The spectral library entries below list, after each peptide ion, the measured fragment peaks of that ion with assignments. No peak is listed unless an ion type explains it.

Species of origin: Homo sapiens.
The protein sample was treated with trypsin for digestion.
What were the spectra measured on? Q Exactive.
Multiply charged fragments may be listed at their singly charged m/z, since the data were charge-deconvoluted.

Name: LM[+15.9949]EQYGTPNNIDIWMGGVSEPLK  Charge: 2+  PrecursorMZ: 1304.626
129.102	9	y(1)-H2O
136.075	11	immonium Y
147.112	20	y(1)
159.092	5	immonium W
183.148	10	internal-PL-CO
197.128	5	b(2)-CH4SO
211.143	12	internal-PL
212.102	9	internal-PN
240.097	9	internal-EQ-H2O
258.107	11	internal-EQ
260.196	10	y(2)
261.126	44	b(2)
277.084	19	internal-M[+15.9949]E
326.143	13	internal-PNN
357.249	92	y(3)
387.131	7	internal-M[+15.9949]EQ-H2O
390.168	26	b(3)
403.158	9	internal-EQY-H2O
405.141	36	internal-M[+15.9949]EQ
421.168	4	internal-EQY
439.228	14	internal-PNNI
454.229	10	b(4)-CH4SO
468.279	11	y(4)-H2O
486.289	9	y(4)
518.224	28	b(4)
554.256	29	internal-PNNID
573.325	39	y(5)
653.291	9	a(5)
663.276	8	b(5)-H2O
667.335	5	internal-PNNIDI
672.393	9	y(6)
681.287	13	b(5)
729.411	11	y(7)
775.357	12	b(7)-CH4SO
786.433	86	y(8)
821.346	13	b(7)-H2O
822.338	5	b(7)-NH3
839.359	22	b(7)
917.475	57	y(9)
1103.550	88	y(10)
1216.638	40	y(11)
1331.652	34	y(12)
1444.737	11	y(13)
1769.882	100	y(16)
Reliability: 99%